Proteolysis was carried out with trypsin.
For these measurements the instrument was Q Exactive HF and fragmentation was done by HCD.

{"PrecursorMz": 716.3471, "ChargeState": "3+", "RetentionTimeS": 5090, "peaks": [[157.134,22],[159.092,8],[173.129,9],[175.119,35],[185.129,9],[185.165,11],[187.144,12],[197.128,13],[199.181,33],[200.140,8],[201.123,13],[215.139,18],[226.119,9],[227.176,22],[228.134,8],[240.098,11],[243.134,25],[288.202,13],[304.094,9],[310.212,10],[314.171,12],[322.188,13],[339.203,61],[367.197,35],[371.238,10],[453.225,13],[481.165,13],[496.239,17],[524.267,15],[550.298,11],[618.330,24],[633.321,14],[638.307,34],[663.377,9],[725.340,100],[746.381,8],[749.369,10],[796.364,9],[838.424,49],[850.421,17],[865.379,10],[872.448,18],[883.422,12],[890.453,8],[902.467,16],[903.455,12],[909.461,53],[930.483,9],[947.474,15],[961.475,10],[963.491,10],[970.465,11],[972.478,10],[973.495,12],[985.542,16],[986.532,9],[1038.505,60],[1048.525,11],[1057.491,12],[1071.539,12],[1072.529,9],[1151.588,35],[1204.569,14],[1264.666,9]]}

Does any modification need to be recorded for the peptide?
Yes. What should be reported: cyclisation to pyroglutamate on the N-terminus.

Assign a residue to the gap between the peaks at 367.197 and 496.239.
The spacing comes out at 129.042. That corresponds to glutamate (E), residue mass 129.043.

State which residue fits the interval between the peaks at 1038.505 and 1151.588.
That is a gap of 113.083, so it matches leucine or isoleucine (L/I) (residue mass 113.084).

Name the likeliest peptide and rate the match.
(pyro)-QAAIEQDGSIIEALSNAMFR (0.90)

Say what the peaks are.
157.134 is int(AI-CO); 173.129 is int(SI-CO); 175.119 is y(1); 185.129 is int(AI); 199.181 is int(II-CO); 201.123 is int(SI); 215.139 is int(IE-CO); 226.119 is a(3); 227.176 is int(II); 243.134 is int(IE); 314.171 is int(AIE); 322.188 is y(2); 339.203 is a(4); 367.197 is b(4); 453.225 is y(3); 496.239 is b(5); 524.267 is y(4); 638.307 is y(5); 725.340 is y(6); 838.424 is y(7); 909.461 is y(8); 947.474 is y(17) 2+; 1038.505 is y(9); 1151.588 is y(10); 1264.666 is y(11)

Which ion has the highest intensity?
Peak at m/z 725.340, assigned y(6): the last 6 residues (SNAMFR), charge 1+.

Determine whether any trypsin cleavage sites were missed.
No missed sites.

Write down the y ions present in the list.
y1, y2, y3, y4, y5, y6, y7, y8, y9, y10, y11 and y17.